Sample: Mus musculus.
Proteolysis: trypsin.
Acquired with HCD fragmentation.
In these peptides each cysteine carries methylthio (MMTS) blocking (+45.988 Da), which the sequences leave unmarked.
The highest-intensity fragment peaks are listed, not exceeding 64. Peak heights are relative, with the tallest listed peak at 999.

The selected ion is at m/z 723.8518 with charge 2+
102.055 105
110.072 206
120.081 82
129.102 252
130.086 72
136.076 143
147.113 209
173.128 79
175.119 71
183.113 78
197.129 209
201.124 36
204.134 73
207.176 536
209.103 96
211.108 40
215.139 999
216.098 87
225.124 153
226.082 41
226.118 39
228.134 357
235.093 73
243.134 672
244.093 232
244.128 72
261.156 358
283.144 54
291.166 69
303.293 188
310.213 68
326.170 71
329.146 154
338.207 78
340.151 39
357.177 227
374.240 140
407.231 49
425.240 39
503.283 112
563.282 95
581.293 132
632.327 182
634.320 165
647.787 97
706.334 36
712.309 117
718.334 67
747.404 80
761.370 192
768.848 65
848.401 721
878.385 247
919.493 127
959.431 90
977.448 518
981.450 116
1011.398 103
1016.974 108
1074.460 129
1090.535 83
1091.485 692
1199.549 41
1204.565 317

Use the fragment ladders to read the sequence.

The precursor m/z of 723.8518 at charge 2+ translates to a neutral mass of 1445.689 Da.

Reading the y ions from the C-terminus, with water plus a proton (19.018) as the start:
y1 147.113: +128.095 = K
y2 261.156: +114.043 = N
y3 374.240: +113.084 = L/I
y4 503.283: +129.043 = E
y5 632.327: +129.044 = E
y6 761.370: +129.043 = E
y7 848.401: +87.031 = S
y8 977.448: +129.047 = E
y9 1091.485: +114.037 = N
y10 1204.565: +113.080 = L/I
What is left from the last y ion to MH+: 242.13 = possibly E + L/I, or K + N (order not shown)

From these steps alone: <gap 242.13>LNESEEELNK. Mass does not tell L from I, so L stands for either.

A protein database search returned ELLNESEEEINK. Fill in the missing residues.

242.13 = EL (calculated 242.127)
Peptide mass: 1445.689 Da (calculated).

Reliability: 0.99
Assigned peaks: 102.055 a1, 129.102 y1-H2O, 130.086 y1-NH3, 147.113 y1, 215.139 a2, 216.098 int. NE-CO, 225.124 b2-H2O, 226.082 int. NE-H2O, 228.134 int. LN, 243.134 b2, 244.093 int. NE, 244.128 y2-NH3, 261.156 y2, 338.207 b3-H2O, 357.177 int. LNE, 374.240 y3, 503.283 y4, 581.293 b5-H2O, 632.327 y5, 761.370 y6, 848.401 y7, 959.431 y8-H2O, 977.448 y8, 1074.460 y9-NH3, 1091.485 y9, 1204.565 y10